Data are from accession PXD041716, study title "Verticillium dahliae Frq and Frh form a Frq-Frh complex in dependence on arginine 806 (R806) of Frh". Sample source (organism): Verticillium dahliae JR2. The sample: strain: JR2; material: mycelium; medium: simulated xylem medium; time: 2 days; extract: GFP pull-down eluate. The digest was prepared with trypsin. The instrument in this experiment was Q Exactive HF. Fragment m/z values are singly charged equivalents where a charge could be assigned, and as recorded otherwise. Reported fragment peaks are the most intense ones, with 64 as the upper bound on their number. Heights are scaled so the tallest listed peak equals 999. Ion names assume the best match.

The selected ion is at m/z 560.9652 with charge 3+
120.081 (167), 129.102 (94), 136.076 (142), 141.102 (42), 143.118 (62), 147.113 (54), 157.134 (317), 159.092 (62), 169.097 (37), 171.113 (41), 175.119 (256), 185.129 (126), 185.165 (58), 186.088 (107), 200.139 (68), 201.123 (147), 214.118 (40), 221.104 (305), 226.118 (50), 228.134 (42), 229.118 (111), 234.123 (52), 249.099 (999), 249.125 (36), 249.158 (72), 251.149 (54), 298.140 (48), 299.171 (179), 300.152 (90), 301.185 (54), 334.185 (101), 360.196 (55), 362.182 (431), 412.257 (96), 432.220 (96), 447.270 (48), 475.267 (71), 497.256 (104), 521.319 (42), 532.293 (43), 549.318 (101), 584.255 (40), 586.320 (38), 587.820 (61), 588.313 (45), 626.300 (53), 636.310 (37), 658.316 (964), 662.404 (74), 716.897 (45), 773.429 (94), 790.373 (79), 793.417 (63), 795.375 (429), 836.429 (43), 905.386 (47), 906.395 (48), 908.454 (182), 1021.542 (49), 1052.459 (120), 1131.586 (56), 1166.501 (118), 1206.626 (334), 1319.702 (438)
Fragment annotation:
* 175.119 = y1
* 432.220 = y4
* 658.316 = y6
* 795.375 = y7
* 908.454 = y8
* 1021.542 = y9
* 1206.626 = y11
* 1319.702 = y12
* 716.897 = y13^2
* 249.099 = b2
* 362.182 = b3
* 475.267 = b4
* 532.293 = b5
* 773.429 = b7
* 1131.586 = y10-H2O
* 221.104 = a2
* 334.185 = a3
* 447.270 = a4
* 143.118 = internal-LG-CO
* 171.113 = internal-LG
* 186.088 = internal-GQ
* 251.149 = internal-HI
* 298.140 = internal-PEA
* 299.171 = internal-LGQ
* 412.257 = internal-ILGQ
Peptide call: (pyro)-QHILGQILHPEAADR
Confidence: high
Modifications: cyclisation to pyroglutamate on the N-terminus
Chemical formula: C74H117N23O22
Share of listed intensity explained: 65%
Source protein: Double-stranded DNA-binding domain-containing protein (BJF96_g8744, A0A2J8FC68)
Protein positions: 52-66
Protein's organism: Verticillium dahliae
Residues the ladder does not order: Q1-H2, P10-E11, A12-D14